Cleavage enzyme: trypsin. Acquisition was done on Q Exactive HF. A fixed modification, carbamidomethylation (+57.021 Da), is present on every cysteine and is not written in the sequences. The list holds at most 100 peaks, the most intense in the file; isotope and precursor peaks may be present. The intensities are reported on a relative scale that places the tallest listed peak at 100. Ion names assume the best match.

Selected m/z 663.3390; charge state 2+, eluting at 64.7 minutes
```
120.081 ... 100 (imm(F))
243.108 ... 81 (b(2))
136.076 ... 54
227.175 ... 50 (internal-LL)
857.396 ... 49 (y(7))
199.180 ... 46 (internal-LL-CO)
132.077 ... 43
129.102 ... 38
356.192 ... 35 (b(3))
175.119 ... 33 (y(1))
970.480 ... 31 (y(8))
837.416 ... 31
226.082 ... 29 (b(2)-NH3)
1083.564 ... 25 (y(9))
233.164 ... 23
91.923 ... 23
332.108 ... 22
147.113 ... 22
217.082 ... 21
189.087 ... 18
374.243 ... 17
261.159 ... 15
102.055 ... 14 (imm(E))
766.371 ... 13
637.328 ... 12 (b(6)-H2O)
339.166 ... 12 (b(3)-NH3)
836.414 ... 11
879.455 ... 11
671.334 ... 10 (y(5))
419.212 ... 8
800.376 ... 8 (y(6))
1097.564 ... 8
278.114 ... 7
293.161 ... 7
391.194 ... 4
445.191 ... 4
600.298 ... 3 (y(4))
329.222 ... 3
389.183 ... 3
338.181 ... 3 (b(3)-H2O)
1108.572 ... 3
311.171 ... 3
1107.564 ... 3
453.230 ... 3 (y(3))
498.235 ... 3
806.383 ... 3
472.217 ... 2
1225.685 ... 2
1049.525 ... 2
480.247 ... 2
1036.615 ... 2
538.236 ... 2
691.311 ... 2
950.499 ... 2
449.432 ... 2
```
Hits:
1) NQLLGEAFFMR [99%]
Explained intensity: 55%
Backbone bonds with an ion: 8 of 10
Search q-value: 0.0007
Measured neutral mass: 1324.663 Da